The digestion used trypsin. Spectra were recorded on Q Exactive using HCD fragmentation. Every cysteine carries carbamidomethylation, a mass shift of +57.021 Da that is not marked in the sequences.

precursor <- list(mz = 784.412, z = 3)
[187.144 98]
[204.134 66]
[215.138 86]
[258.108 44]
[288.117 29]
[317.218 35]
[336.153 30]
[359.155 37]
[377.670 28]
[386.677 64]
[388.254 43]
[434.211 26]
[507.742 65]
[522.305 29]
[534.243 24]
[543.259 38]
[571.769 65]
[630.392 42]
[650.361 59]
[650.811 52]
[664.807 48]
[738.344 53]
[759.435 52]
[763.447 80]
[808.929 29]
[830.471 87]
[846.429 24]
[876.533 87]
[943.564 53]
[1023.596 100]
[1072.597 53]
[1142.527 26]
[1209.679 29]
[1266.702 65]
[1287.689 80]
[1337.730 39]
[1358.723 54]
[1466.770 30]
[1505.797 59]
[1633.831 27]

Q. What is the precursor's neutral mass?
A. 2350.214 Da, calculated as (m/z − 1.00728) × 3.

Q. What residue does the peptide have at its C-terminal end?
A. Arginine, R.

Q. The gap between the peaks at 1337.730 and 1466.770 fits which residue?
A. A gap of 129.040 fits glutamate (E), residue mass 129.043.

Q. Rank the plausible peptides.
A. HQNPGHTLEAGWFLLQYALR
Reliability: very likely, 90%

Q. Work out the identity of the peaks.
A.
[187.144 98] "int. TL-CO"
[204.134 66] "?"
[215.138 86] "int. TL"
[258.108 44] "int. EAG"
[288.117 29] "?"
[317.218 35] "?"
[336.153 30] "b6(2+)"
[359.155 37] "?"
[377.670 28] "b7-H2O(2+)"
[386.677 64] "b7(2+)"
[388.254 43] "?"
[434.211 26] "b8-H2O(2+)"
[507.742 65] "b9(2+)"
[522.305 29] "y4"
[534.243 24] "b5"
[543.259 38] "b10(2+)"
[571.769 65] "b11(2+)"
[630.392 42] "?"
[650.361 59] "y5"
[650.811 52] "?"
[664.807 48] "b12(2+)"
[738.344 53] "b13(2+)"
[759.435 52] "?"
[763.447 80] "y6"
[808.929 29] "?"
[830.471 87] "?"
[846.429 24] "?"
[876.533 87] "y7"
[943.564 53] "?"
[1023.596 100] "y8"
[1072.597 53] "?"
[1142.527 26] "b11"
[1209.679 29] "y9"
[1266.702 65] "y10"
[1287.689 80] "?"
[1337.730 39] "y11"
[1358.723 54] "?"
[1466.770 30] "y12"
[1505.797 59] "?"
[1633.831 27] "?"

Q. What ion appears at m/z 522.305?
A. That's y4 at m/z 522.305, in other words the last 4 residues (YALR), charge 1+.

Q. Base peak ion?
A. You are looking at y8 at m/z 1023.596, which corresponds to the last 8 residues (FLLQYALR), charge 1+.